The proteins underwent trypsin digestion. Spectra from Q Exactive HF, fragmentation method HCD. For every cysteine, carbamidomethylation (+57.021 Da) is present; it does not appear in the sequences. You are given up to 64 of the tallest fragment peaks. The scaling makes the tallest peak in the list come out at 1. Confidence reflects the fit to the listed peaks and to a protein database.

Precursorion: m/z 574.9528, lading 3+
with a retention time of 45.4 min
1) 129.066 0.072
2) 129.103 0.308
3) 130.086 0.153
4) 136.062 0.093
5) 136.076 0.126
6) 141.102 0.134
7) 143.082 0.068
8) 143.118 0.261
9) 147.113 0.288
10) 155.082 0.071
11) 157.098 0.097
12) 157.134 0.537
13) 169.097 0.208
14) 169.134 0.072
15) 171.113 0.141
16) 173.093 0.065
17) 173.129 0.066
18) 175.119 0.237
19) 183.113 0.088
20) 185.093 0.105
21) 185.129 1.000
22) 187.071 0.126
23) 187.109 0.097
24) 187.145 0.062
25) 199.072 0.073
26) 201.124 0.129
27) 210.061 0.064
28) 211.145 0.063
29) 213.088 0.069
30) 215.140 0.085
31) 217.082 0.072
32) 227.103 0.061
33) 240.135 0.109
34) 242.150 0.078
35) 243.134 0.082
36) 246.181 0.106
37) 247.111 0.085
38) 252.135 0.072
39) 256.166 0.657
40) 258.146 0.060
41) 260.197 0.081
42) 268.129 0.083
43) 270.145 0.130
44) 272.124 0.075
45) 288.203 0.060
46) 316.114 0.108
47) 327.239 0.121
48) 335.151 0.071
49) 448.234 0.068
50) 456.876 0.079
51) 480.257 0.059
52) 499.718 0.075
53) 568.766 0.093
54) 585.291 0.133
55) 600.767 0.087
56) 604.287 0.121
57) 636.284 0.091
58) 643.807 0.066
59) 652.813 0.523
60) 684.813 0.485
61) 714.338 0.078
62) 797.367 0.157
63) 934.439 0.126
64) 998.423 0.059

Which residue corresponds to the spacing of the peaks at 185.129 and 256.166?
Observed difference: 71.037. Matching residue: alanine (A). Residue mass: 71.037.

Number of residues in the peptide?
The peptide is 15 residues long.

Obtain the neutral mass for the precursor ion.
That works out to 1721.837 Da: (m/z − 1.00728) × 3.

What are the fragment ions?
175.119 [y1], 335.151 [y2], 448.234 [y3], 585.291 [y4], 714.338 [y5], 998.423 [y7], 499.718 [y7++], 600.767 [y9++], 636.284 [y10++], 684.813 [y11++], 185.129 [b2], 256.166 [b3], 568.766 [y9-CH4SO++], 604.287 [y10-CH4SO++], 652.813 [y11-CH4SO++], 157.134 [a2], 242.150 [internal-AAV], 252.135 [internal-PAT-H2O], 270.145 [internal-PAT]

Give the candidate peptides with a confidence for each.
LAAVPATTHM[Oxidation]EHLCR
Certainty: 0.99